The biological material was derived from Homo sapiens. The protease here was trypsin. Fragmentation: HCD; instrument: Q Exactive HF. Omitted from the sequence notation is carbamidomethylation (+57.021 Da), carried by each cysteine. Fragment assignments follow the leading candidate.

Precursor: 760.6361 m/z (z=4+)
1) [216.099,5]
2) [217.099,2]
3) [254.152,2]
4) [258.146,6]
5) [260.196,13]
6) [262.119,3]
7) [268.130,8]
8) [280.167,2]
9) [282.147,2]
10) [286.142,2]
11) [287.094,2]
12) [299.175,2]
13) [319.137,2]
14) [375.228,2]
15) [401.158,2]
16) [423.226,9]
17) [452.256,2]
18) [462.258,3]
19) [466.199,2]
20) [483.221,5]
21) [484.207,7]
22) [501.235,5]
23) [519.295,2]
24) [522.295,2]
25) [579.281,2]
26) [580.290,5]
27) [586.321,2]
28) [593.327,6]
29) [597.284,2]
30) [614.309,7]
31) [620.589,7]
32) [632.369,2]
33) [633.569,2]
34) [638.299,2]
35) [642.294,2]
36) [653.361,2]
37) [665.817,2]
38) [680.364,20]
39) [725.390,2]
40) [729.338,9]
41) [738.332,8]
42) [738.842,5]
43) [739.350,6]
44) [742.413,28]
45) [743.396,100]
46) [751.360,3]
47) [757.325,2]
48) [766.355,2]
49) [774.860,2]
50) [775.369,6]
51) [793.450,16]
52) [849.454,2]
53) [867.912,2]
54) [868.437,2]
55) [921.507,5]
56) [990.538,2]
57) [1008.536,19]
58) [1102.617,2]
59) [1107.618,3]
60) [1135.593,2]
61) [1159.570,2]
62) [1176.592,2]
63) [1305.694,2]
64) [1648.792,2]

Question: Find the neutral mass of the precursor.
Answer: 3038.515 Da, where the mass equals 4 times (m/z − 1.00728).

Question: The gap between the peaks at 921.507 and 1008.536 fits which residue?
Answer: A difference of 87.029 is observed; it matches serine (S), residue mass 87.032.

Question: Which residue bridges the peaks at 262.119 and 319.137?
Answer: Gap 57.018: glycine (G), residue mass 57.021.

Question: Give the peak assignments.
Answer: 423.226 (y3), 522.295 (y4), 593.327 (y5), 680.364 (y6), 793.450 (y7), 921.507 (y8), 1008.536 (y9), 1107.618 (y10), 1305.694 (y12), 653.361 (y12^2+), 262.119 (b2), 319.137 (b3), 1176.592 (b11), 739.350 (b14^2+), 774.860 (b15^2+), 867.912 (b17^2+), 258.146 (y2-H2O), 452.256 (y8-H2O^2+), 990.538 (y9-H2O), 1159.570 (b11-NH3), 580.290 (b11-NH3^2+), 766.355 (b15-NH3^2+), 286.142 (DAV internal)

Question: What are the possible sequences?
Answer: FNGSTEALDKLDADAVSPTVSQLSAVFEK, 0.99

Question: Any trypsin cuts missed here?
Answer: Yes: after K10 (1 in all).

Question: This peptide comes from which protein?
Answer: Neurabin-2 (PPP1R9B, Q96SB3), residues 189 to 217.

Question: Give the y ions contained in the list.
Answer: y3, y4, y5, y6, y7, y8, y9, y10 and y12.

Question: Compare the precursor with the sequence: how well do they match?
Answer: Calculated m/z 760.6344 implies an error of +2.3 ppm.